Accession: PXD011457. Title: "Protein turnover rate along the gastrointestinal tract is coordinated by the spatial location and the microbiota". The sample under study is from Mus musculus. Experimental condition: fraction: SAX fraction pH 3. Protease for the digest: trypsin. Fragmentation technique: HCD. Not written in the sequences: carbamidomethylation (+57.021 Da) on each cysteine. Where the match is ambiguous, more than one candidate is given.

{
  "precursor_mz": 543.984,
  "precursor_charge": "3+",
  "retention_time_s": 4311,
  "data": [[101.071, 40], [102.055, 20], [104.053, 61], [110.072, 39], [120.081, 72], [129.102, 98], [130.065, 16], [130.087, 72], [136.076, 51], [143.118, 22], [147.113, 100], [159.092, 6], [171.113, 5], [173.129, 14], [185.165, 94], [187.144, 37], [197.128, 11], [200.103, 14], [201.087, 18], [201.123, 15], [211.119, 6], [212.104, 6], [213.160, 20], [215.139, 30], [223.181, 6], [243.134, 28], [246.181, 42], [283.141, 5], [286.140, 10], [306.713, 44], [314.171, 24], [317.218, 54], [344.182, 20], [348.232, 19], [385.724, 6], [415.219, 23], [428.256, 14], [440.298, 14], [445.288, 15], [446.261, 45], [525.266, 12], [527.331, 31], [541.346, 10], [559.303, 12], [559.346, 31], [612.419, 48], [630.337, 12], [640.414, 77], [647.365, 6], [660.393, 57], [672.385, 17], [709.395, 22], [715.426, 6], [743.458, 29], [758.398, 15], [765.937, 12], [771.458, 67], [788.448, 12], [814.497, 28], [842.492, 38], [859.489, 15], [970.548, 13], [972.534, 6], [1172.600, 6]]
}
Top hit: VLARSLMAQTLEAVK (firm)
Bond coverage: 13 of 14
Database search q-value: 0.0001
Protein's organism: Mus musculus
Measured neutral mass: 1628.930 Da
Identified fragments:
- imm Q, 101.071
- imm E, 102.055
- imm M, 104.053
- y1-H2O, 129.102
- y1-NH3, 130.087
- internal AV-CO, 143.118
- y1, 147.113
- internal AV, 171.113
- internal SL-CO, 173.129
- a2, 185.165
- internal TL-CO, 187.144
- internal TL-H2O, 197.128
- internal AQ, 200.103
- internal EA, 201.087
- internal SL, 201.123
- b2, 213.160
- internal TL, 215.139
- internal LE, 243.134
- y2, 246.181
- internal LEA, 314.171
- y3, 317.218
- internal TLE, 344.182
- y7-H2O^2+, 385.724
- internal TLEA, 415.219
- b4, 440.298
- y4, 446.261
- b5, 527.331
- y5, 559.346
- a6, 612.419
- b6, 640.414
- y6, 660.393
- y13^2+, 709.395
- a7, 743.458
- y14^2+, 765.937
- b7, 771.458
- y7, 788.448
- a8, 814.497
- b8, 842.492
- y8, 859.489
- b9, 970.548